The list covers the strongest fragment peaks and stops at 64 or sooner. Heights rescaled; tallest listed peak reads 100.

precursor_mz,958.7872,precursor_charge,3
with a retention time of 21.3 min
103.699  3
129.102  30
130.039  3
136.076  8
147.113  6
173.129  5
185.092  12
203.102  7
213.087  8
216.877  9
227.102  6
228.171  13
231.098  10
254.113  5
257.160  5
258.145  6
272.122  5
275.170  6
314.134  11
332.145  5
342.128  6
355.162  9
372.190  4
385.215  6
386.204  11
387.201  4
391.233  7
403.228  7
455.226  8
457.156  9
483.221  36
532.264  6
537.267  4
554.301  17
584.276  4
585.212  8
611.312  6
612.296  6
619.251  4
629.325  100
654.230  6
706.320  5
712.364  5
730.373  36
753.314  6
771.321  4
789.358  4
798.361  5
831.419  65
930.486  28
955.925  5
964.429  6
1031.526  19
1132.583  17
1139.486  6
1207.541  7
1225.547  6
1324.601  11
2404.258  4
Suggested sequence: VKYYPDEDGASVSTTETTVTTPEQQK
Confidence: confident, 99%
Molecular formula: C123H192N30O49 | Precursor error: -2.0 ppm | Share of listed intensity explained: 87% | Backbone bonds with an ion: 16 of 25 | Neutral mass: 2873.340 Da
Peak annotations:
ion	m/z
y1-H2O	129.102
imm(Y)	136.076
y1	147.113
internal-PD-CO	185.092
internal-TT	203.102
internal-PD	213.087
internal-PE	227.102
b2	228.171
internal-TE	231.098
y2-H2O	257.160
y2-NH3	258.145
y2	275.170
internal-TTE-H2O	314.134
internal-TTE	332.145
internal-PDE	342.128
internal-PEQ	355.162
y3-H2O	385.215
y3-NH3	386.204
b3	391.233
y3	403.228
internal-KYY	455.226
internal-PDED	457.156
internal-PEQQ	483.221
y4	532.264
b4-NH3	537.267
b4	554.301
internal-PDEDGA	585.212
y5-H2O	611.312
y5-NH3	612.296
y5	629.325
b13++	706.320
y6-H2O	712.364
y6	730.373
b15-H2O++	798.361
y7	831.419
y8	930.486
b18-NH3++	964.429
y9	1031.526
y10	1132.583
b11	1225.547
b12	1324.601

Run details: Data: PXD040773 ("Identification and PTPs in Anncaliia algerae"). organism=Anncaliia algerae. Recorded for this sample: material: purified polar tubes from germinated spores; extract: 2.5% SDS extract. Enzyme used for proteolysis: trypsin. Fragmentation: HCD; instrument: Q Exactive HF.